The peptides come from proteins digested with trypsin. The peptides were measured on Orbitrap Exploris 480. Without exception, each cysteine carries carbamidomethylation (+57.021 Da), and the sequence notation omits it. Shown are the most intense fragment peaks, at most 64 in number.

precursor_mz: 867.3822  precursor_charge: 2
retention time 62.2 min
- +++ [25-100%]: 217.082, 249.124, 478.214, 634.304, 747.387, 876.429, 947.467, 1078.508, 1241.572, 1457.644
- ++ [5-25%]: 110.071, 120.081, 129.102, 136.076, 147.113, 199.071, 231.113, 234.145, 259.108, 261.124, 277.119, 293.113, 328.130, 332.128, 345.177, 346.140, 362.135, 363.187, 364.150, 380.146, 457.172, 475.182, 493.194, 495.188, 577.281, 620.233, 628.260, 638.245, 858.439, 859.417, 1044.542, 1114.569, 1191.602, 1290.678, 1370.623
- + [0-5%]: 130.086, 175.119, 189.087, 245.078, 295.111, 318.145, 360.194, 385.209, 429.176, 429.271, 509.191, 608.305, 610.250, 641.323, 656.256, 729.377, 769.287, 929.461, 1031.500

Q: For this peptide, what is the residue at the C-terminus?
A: Lysine, i.e. K.

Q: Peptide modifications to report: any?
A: Modifications to report: none.

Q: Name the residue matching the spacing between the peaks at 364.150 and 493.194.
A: The gap comes to 129.044. The residue that fits is glutamate (E), residue mass 129.043.

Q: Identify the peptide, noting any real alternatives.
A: {"EFSEYMAEIGVDESK": "secure"}

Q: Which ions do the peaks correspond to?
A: y1 +K = 147.11 | y2 +S = 234.15 | y3 +E = 363.19 | y4 +D = 478.21 | y5 +V = 577.28 | y6 +G = 634.30 | y7 +I = 747.39 | y8 +E = 876.43 | y9 +A = 947.47 | y10 +M = 1078.51 | y11 +Y = 1241.57 | y12 +E = 1370.62 | y13 +S = 1457.64 | b2 +EF = 277.12 | b3 +S = 364.15 | b4 +E = 493.19 | b5 +Y = 656.26 | y1-H2O = 129.10 | y1-NH3 = 130.09 | y3-H2O = 345.18 | y7-H2O = 729.38 | y9-H2O = 929.46 | b2-H2O = 259.11 | b3-H2O = 346.14 | b4-H2O = 475.18 | b5-H2O = 638.25 | b6-H2O = 769.29 | a2 = 249.12 | a5 = 628.26 | SE-CO internal = 189.09 | SE-H2O internal = 199.07 | SE internal = 217.08 | DE internal = 245.08 | EY internal = 293.11 | YM internal = 295.11 | MAE internal = 332.13 | SEY-H2O internal = 362.14 | SEY internal = 380.15 | IGVD internal = 385.21 | EYMA internal = 495.19 | immonium F = 120.08 | immonium Y = 136.08

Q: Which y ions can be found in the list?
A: y1, y2, y3, y4, y5, y6, y7, y8, y9, y10, y11, y12 and y13.

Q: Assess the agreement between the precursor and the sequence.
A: The calculated m/z equals 867.3824; accordingly, the error equals -0.2 ppm.

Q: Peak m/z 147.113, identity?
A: m/z 147.113, ion y1, the last residue (K), charge 1+.

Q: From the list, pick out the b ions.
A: b2, b3, b4 and b5.